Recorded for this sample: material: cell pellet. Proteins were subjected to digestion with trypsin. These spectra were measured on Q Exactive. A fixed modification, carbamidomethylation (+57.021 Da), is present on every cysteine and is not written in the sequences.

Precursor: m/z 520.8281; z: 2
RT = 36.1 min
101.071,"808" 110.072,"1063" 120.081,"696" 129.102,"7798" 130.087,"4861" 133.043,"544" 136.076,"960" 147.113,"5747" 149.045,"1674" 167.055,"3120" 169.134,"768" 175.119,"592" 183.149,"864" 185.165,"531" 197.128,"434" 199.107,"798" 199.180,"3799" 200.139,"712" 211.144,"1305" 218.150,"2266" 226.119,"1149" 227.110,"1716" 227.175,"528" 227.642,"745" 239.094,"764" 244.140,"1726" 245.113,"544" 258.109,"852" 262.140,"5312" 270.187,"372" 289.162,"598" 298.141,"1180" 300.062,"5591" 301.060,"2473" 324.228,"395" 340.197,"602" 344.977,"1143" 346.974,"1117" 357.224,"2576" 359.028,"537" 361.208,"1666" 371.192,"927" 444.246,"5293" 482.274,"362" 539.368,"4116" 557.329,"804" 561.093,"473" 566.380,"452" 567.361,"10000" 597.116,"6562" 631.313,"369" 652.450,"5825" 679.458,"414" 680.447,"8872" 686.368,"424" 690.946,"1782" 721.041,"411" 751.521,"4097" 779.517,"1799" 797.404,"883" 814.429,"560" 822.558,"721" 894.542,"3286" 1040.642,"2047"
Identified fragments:
* 147.113 = y1+
* 262.140 = y2+
* 361.208 = y3+
* 244.140 = b2+
* 357.224 = b3+
* 227.642 = b4++
* 567.361 = b5+
* 680.447 = b6+
* 779.517 = b7+
* 894.542 = b8+
* 129.102 = y1-H2O+
* 130.087 = y1-NH3+
* 245.113 = y2-NH3+
* 340.197 = b3-NH3+
* 539.368 = a5+
* 652.450 = a6+
* 751.521 = a7+
* 1040.642 = parent+
* 324.228 = internal IPI
Leading candidate: SRIPIIVDK
Match probability: 0.99
Mods: none | Molecular formula: C47H85N13O13 | Theoretical neutral mass: 1039.6390 Da | Share of listed intensity explained: 55% | Bond coverage: 7 of 8 | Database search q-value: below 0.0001 | Measured neutral mass: 1039.642 Da
Probably co-isolated: IIQELPEAK, 2+, precursor 520.81. Ions: y2+ 218.150, b2+ 227.175, y4+ 444.246, y5+ 557.329, y6+ 686.368, y7+ 814.429